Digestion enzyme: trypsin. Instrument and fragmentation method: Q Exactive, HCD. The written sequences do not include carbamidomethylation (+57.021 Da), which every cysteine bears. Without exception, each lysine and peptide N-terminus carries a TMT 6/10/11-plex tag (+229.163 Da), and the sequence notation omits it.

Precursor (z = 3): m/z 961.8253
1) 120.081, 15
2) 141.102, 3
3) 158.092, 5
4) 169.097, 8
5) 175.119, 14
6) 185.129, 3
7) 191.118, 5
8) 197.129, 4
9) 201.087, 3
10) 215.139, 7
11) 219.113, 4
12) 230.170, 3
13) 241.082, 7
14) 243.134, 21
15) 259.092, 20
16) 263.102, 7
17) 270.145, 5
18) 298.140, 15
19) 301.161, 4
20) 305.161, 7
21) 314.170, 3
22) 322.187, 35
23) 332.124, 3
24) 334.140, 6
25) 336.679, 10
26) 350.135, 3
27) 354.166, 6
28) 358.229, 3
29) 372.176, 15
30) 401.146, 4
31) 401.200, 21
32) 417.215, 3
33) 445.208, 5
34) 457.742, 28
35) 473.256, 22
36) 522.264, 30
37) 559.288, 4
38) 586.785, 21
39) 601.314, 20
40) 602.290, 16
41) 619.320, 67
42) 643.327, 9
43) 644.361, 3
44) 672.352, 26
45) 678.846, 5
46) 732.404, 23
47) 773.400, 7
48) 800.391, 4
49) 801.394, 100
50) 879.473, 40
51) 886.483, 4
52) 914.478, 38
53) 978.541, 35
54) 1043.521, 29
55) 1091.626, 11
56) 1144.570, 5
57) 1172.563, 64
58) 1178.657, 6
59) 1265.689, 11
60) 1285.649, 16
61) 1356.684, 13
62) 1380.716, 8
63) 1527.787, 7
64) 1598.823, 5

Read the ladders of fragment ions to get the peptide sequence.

Converting the precursor at m/z 961.8253 (3+) to neutral mass gives 2882.454 Da.

y series (read from the C-terminus; start 19.018, water plus a proton):
y1 175.119: +156.101 = R
y2 322.187: +147.068 = F
y4 522.264: +200.077 = a gap that may be A + E (this step gives no order)
y5 619.320: +97.056 = P
y6 732.404: +113.084 = L/I
y7 879.473: +147.069 = F
y8 978.541: +99.068 = V
y9 1091.626: +113.085 = L/I
y10 1178.657: +87.031 = S
y11 1265.689: +87.032 = S
y12 1380.716: +115.027 = D
y13 1527.787: +147.071 = F
y14 1598.823: +71.036 = A
From the last y ion up to MH+: 1284.64 = an unresolved gap

b series, N-terminal residue first, counted from a proton (1.007):
b ion 358.229: +357.222 = a gap that may be Q, or A + G, after taking off the terminal +229.16 (this step gives no order)
b ion 473.256: +115.027 = D
b ion 601.314: +128.058 = Q
b ion 672.352: +71.038 = A
b ion 801.394: +129.042 = E
b ion 914.478: +113.084 = L/I
b ion 1043.521: +129.043 = E
b ion 1172.563: +129.042 = E
b ion 1285.649: +113.086 = L/I
b ion 1356.684: +71.035 = A

Combined: {357.222}DQAELEELAFDSSLVFLP{200.077}FR. These steps give only the mass of each gap. Leu and Ile weigh the same, so both are written L.

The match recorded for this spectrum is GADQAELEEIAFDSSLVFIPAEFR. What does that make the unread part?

[TMT6plex]-GA weighs 357.222, for the gap of 357.222.
AE weighs 200.080, for the gap of 200.077.
Peptide mass: 2882.454 Da (calculated).

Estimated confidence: very strong, 99%
Annotated peaks: 120.081 [F immonium], 141.102 [int(PA-CO)], 158.092 [y1-NH3], 169.097 [int(PA)], 175.119 [y1], 185.129 [int(IA)], 191.118 [int(AF-CO)], 201.087 [int(AE)], 215.139 [int(EL-CO)], 219.113 [int(AF)], 230.170 [intact tag], 241.082 [int(EE-H2O)], 243.134 [int(EL)], 259.092 [int(EE)], 263.102 [int(FD)], 298.140 [int(PAE)], 301.161 [y5-H2O++], 305.161 [y2-NH3], 314.170 [int(AEL)], 322.187 [y2], 332.124 [int(FDS-H2O)], 334.140 [int(AFD)], 350.135 [int(FDS)], 354.166 [int(ELE-H2O)], 358.229 [b2], 372.176 [int(ELE)], 445.208 [int(PAEF)], 473.256 [b3], 522.264 [y4], 601.314 [b4], 602.290 [y5-NH3], 619.320 [y5], 644.361 [a5], 672.352 [b5], 732.404 [y6], 773.400 [a6], 801.394 [b6], 879.473 [y7], 886.483 [a7], 914.478 [b7], 978.541 [y8], 1043.521 [b8], 1091.626 [y9], 1144.570 [a9], 1172.563 [b9], 1178.657 [y10], 1265.689 [y11], 1285.649 [b10], 1356.684 [b11], 1380.716 [y12], 1527.787 [y13], 1598.823 [y14]